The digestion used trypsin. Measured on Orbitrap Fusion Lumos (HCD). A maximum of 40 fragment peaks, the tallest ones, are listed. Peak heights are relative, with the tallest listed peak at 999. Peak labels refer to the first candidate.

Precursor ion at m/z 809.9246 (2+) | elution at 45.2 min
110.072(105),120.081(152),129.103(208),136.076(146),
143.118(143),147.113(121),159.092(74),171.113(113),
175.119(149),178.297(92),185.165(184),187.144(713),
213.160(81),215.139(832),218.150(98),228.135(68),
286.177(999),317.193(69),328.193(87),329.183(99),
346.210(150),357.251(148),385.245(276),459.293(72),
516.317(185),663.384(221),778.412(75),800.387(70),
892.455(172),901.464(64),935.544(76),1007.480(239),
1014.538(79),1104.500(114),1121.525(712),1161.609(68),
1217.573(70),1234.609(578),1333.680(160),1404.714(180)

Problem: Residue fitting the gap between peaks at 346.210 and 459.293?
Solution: The spacing comes out at 113.083. That corresponds to leucine or isoleucine (L/I), residue mass 113.084.

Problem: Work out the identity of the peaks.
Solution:
147.113,y1 +K
218.150,y2 +A
346.210,y3 +Q
459.293,y4 +L
516.317,y5 +G
663.384,y6 +F
778.412,y7 +D
892.455,y8 +N
1007.480,y9 +D
1121.525,y10 +N
1234.609,y11 +I
1333.680,y12 +V
1404.714,y13 +A
215.139,b2 +TL
286.177,b3 +A
385.245,b4 +V
129.103,y1-H2O
329.183,y3-NH3
1104.500,y10-NH3
1217.573,y11-NH3
187.144,a2
357.251,a4
143.118,int AV-CO
171.113,int AV
185.165,int VI-CO
213.160,int VI
228.135,int IN
120.081,F immonium

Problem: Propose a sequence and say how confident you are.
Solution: TLAVINDNDFGLQAK - confident

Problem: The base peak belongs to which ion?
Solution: m/z 286.177 is assigned as b3, that is, the first 3 residues (TLA), charge 1+.

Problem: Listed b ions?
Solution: b2, b3 and b4.

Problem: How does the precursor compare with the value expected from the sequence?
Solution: The error is -1.0 ppm, given a calculated m/z of 809.9254.